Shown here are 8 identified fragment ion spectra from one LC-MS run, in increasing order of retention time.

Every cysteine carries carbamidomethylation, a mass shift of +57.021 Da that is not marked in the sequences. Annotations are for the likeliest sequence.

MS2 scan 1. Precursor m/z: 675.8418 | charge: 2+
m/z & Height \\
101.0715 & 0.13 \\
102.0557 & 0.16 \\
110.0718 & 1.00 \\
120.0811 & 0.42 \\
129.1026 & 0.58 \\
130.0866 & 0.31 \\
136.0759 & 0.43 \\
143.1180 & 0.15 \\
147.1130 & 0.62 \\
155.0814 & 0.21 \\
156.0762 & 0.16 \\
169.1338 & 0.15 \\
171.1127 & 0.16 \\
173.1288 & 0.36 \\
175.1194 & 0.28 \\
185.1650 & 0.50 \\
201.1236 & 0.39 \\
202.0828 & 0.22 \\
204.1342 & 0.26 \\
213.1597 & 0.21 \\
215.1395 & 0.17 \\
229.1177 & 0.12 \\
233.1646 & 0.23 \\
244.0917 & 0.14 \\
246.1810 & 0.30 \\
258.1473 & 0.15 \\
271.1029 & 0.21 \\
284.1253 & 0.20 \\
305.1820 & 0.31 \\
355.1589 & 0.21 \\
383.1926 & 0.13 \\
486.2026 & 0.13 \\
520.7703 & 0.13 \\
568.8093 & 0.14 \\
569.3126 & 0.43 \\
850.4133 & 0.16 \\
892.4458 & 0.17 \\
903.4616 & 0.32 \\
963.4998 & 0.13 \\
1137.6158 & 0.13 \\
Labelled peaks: 147.11 is y1 | 850.41 is y8 | 963.50 is y9 | 202.08 is b2 | 129.10 is y1-H2O | 130.09 is y1-NH3 | 271.10 is b3-H2O | 102.06 is immonium E
Sequences that fit:
#1 NSSVISEASDLTK (strong, 90%)

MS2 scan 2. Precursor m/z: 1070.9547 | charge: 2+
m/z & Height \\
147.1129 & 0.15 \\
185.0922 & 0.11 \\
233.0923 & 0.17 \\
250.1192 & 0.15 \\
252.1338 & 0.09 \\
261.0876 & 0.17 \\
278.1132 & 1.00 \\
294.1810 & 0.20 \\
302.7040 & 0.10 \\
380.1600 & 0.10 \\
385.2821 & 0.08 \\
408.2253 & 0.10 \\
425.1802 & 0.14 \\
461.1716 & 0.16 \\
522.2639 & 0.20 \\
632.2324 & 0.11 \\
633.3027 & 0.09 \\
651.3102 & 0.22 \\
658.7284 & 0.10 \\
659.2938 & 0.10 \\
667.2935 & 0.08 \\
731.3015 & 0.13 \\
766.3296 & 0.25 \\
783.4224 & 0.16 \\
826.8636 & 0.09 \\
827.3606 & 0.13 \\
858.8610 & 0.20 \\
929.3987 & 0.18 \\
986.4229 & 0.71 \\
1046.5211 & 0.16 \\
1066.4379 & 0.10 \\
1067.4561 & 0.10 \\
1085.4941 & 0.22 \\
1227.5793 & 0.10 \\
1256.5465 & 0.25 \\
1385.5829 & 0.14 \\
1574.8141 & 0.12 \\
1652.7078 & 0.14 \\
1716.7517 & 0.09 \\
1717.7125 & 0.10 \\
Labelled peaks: 147.11 is y1 | 294.18 is y2 | 408.23 is y3 | 522.26 is y4 | 651.31 is y5 | 766.33 is y6 | 929.40 is y7 | 986.42 is y8 | 1085.49 is y9 | 1256.55 is y11 | 1385.58 is y12 | 858.86 is y15 2+ | 278.11 is b2 | 425.18 is b3 | 633.30 is y5-H2O | 1652.71 is y15-CH4SO | 826.86 is y15-CH4SO 2+ | 261.09 is b2-NH3 | 250.12 is a2 | 185.09 is int(PS) | 461.17 is int(PSM(ox)E) | 632.23 is int(PSM(ox)EGN) | 827.36 is y15-CH4SO 2+ 13C
Sequences that fit:
#1 YNFPSM(ox)EGNVGYDENNFK (very strong, 99%)

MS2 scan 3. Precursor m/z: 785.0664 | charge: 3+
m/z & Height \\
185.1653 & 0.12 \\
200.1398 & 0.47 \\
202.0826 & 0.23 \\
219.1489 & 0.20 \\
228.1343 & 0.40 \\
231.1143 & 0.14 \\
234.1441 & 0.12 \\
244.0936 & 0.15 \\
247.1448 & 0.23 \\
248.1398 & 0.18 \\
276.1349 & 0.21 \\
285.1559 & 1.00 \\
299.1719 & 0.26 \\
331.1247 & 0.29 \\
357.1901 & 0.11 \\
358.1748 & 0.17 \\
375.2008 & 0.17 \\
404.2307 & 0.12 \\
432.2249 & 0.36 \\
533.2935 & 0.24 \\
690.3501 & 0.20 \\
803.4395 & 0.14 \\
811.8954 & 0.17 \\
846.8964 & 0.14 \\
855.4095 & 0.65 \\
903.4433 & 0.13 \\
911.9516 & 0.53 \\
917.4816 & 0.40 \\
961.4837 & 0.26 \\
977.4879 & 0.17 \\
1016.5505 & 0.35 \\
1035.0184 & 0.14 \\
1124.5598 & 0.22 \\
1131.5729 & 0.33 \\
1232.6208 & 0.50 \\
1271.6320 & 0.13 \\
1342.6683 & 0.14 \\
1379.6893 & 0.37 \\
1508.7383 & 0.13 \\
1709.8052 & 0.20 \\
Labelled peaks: 234.14 is y2 | 533.29 is y5 | 803.44 is y7 | 917.48 is y8 | 1016.55 is y9 | 1131.57 is y10 | 1232.62 is y11 | 1379.69 is y12 | 690.35 is y12 2+ | 1508.74 is y13 | 811.90 is y14 2+ | 1709.81 is y15 | 855.41 is y15 2+ | 911.95 is y16 2+ | 961.48 is y17 2+ | 1035.02 is y18 2+ | 285.16 is b3 | 432.22 is b4 | 846.90 is y15-NH3 2+ | 903.44 is y16-NH3 2+ | 404.23 is a4 | 202.08 is int(SN) | 219.15 is int(FV-CO) | 244.09 is int(NE) | 247.14 is int(FV) | 248.14 is int(QF-CO) | 276.13 is int(QF) | 331.12 is int(SNE) | 375.20 is int(VQF)
Sequences that fit:
#1 GVQFVISNEFTDVNNRPTTSK (very strong, 99%)
Apparently also in the isolation window: NIAFFSTNAVEGTAK (2+), giving 228.13 is b2 | 299.17 is b3 | 977.49 is y10 | 1124.56 is y11 | 1271.63 is y12 | 1342.67 is y13

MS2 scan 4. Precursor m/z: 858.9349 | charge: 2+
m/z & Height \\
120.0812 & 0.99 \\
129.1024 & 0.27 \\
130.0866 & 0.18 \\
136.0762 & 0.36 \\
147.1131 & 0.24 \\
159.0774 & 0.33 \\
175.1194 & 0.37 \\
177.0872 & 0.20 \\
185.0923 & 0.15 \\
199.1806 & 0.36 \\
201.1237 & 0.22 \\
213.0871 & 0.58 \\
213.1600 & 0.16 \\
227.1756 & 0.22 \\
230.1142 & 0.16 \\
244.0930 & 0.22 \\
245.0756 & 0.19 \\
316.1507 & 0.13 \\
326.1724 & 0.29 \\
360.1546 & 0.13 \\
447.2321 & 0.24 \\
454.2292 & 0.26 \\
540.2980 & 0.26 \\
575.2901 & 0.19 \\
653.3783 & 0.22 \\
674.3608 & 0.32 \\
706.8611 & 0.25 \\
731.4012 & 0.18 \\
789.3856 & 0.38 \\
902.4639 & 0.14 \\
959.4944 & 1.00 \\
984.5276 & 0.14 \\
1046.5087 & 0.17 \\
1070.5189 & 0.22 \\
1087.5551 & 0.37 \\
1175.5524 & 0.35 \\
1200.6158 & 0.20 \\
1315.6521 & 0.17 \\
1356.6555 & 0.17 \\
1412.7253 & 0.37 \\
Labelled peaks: 175.12 is y1 | 731.40 is y6 | 1046.51 is y9 | 1175.55 is y10 | 227.18 is b2 | 199.18 is a2
Sequences that fit:
#1 LLSDIEEADIENTVR (strong, 90%)

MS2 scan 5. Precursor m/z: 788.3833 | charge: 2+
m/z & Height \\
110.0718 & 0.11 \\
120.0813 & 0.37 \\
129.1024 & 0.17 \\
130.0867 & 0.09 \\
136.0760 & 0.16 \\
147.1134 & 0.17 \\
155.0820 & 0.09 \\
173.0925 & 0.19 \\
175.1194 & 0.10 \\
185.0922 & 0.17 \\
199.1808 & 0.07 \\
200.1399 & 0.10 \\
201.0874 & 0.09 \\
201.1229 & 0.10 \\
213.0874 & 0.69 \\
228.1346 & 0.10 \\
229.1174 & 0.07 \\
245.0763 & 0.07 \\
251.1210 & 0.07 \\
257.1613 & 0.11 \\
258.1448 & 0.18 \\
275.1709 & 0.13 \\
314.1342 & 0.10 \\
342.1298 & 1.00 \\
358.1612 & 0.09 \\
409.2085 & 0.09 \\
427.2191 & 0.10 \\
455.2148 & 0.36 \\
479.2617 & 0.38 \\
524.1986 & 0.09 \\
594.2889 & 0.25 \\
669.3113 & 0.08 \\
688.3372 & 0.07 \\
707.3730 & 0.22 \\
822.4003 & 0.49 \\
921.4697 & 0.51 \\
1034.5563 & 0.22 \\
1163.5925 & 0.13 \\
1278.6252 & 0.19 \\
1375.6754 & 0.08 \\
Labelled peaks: 147.11 is y1 | 275.17 is y2 | 479.26 is y4 | 594.29 is y5 | 707.37 is y6 | 822.40 is y7 | 921.47 is y8 | 1034.56 is y9 | 1163.59 is y10 | 1278.63 is y11 | 1375.68 is y12 | 688.34 is y12 2+ | 201.09 is b2 | 129.10 is y1-H2O | 130.09 is y1-NH3 | 257.16 is y2-H2O | 258.14 is y2-NH3 | 524.20 is b5-H2O | 173.09 is a2 | 185.09 is int(PD-CO) | 201.12 is int(DI-CO) | 213.09 is int(PD) | 229.12 is int(DI) | 245.08 is int(DE) | 342.13 is int(PDE) | 358.16 is int(DEL) | 455.21 is int(PDEL) | 669.31 is int(PDELVD) | 120.08 is immonium F
Sequences that fit:
#1 EAPDELVDIDGFQK (very strong, 99%)

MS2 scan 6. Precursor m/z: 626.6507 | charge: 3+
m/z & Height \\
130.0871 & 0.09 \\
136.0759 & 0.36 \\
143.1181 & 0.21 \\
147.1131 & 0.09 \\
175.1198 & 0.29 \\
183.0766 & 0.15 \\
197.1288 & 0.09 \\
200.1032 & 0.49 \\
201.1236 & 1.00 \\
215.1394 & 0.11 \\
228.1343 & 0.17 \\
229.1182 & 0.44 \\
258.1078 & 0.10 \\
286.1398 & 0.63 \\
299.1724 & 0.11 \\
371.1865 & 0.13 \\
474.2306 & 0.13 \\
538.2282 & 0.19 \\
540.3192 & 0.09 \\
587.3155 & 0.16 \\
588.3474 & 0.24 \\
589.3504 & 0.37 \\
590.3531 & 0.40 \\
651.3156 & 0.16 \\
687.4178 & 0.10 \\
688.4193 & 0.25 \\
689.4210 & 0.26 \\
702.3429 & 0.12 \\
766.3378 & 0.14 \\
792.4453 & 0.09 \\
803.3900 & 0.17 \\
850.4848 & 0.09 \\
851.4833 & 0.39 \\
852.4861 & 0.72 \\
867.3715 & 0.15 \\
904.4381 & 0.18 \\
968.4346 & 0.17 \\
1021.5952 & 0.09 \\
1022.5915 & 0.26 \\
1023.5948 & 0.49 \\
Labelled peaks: 175.12 is y1 | 538.23 is y4 | 651.32 is y5 | 766.34 is y6 | 968.43 is y8 | 200.10 is b2 | 299.17 is b3 | 540.32 is b5 | 474.23 is y4-CH4SO | 587.32 is y5-CH4SO | 702.34 is y6-CH4SO | 803.39 is y7-CH4SO | 904.44 is y8-CH4SO | 183.08 is b2-NH3
Sequences that fit:
#1 AQVQLEQITTDLSM(ox)ER (very strong, 99%)

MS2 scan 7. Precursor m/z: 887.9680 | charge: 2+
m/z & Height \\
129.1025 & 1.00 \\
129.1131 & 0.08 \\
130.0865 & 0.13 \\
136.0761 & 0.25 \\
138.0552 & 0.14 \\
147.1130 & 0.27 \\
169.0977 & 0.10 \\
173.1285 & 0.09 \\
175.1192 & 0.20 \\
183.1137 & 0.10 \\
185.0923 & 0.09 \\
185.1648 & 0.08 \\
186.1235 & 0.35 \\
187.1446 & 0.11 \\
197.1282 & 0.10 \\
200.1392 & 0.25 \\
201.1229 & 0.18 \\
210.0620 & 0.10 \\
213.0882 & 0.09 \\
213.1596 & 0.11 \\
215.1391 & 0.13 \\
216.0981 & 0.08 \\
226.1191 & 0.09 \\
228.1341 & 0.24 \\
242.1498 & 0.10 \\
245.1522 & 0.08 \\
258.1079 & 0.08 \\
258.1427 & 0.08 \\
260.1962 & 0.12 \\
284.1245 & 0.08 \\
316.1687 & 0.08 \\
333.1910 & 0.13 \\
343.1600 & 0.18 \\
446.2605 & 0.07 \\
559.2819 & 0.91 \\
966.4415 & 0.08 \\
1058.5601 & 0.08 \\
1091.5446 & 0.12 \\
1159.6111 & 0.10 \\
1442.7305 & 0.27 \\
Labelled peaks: 147.11 is y1 | 260.20 is y2 | 446.26 is y4 | 1058.56 is y9 | 1159.61 is y10 | 1442.73 is y13 | 333.19 is b3 | 129.10 is y1-H2O | 130.09 is y1-NH3 | 316.17 is b3-NH3
Sequences that fit:
#1 FGKPDATEQEIIDALK (strong, 90%)

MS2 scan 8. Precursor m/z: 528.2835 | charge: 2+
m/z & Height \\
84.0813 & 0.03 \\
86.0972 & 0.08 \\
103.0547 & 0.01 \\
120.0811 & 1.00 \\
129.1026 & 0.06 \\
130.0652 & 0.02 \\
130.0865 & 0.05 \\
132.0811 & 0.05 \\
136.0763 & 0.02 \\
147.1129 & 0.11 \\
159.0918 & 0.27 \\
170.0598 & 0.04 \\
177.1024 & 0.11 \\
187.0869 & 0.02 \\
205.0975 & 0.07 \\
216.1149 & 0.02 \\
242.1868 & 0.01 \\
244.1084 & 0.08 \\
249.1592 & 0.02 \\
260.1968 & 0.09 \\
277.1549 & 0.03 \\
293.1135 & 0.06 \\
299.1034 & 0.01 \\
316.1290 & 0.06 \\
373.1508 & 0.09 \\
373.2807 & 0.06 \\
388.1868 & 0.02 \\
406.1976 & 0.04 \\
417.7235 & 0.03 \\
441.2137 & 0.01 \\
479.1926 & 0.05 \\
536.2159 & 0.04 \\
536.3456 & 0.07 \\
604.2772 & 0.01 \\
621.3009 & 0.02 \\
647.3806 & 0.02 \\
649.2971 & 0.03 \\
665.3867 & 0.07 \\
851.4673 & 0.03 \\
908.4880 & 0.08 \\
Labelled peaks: 147.11 is y1 | 260.20 is y2 | 373.28 is y3 | 536.35 is y4 | 665.39 is y5 | 851.47 is y6 | 908.49 is y7 | 205.10 is b2 | 129.10 is y1-H2O | 130.09 is y1-NH3 | 242.19 is y2-H2O | 647.38 is y5-H2O | 417.72 is y6-NH3 2+ | 187.09 is b2-H2O | 177.10 is a2 | 216.11 is int(GW-CO) | 244.11 is int(GW) | 249.16 is int(YL-CO) | 277.15 is int(YL) | 293.11 is int(EY) | 316.13 is int(WE) | 373.15 is int(GWE) | 388.19 is int(EYL-H2O) | 406.20 is int(EYL) | 479.19 is int(WEY) | 536.22 is int(GWEY) | 84.08 is immonium K-NH3 | 86.10 is immonium L/I | 120.08 is immonium F | 136.08 is immonium Y | 159.09 is immonium W
Sequences that fit:
#1 FGWEYLLK (very strong, 99%)

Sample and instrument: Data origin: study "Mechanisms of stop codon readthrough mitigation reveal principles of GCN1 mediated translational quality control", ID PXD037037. Species listed for the study: Caenorhabditis elegans and Homo sapiens. Protein digestion was performed with trypsin. Instrument: Q Exactive HF (fragmentation by HCD).